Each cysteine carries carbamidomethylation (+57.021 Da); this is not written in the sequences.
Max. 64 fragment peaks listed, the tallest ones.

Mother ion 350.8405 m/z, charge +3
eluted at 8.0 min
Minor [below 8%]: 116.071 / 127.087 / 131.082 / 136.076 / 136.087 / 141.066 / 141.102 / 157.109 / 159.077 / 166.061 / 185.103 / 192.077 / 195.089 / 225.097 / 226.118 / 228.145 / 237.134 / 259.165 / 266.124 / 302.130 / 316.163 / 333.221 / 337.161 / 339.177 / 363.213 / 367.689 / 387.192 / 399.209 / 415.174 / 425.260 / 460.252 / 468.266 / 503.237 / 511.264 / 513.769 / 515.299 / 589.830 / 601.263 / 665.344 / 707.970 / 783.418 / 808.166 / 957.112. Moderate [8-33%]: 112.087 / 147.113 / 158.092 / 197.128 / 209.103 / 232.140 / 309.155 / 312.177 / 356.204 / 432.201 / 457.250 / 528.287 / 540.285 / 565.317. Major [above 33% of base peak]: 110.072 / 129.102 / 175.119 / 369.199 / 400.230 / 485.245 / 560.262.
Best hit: ASGTGHDLHR
Reliability: 0.99
Mods: none | Molecular formula: C42H67N17O15 | Precursor mass error: -0.6 ppm | Share of listed intensity explained: 31% | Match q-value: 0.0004 | Species: Apis mellifera | Order not fixed by the main ion series: A1-S2, G3-T4
Peaks accounted for: 110.072 -> imm H; 112.087 -> imm R-NH3; 131.082 -> a2+; 141.066 -> b2-H2O+; 157.109 -> y1-H2O+; 158.092 -> y1-NH3+; 159.077 -> b2+; 175.119 -> y1+; 312.177 -> y2+; 339.177 -> y5++; 367.689 -> y6++; 425.260 -> y3+; 503.237 -> internal-HDLH; 540.285 -> y4+
Another precursor seems to contribute: RAQEPVHGR (3+), giving 228.145 -> b2+; 232.140 -> y2+; 356.204 -> b3+; 369.199 -> y3+; 468.266 -> y4+; 485.245 -> b4+; 565.317 -> y5+

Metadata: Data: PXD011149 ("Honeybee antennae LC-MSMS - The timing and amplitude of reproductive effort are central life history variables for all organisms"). Taxonomy: Apis mellifera. Proteins were cut into peptides with trypsin. Acquisition instrument: Q Exactive.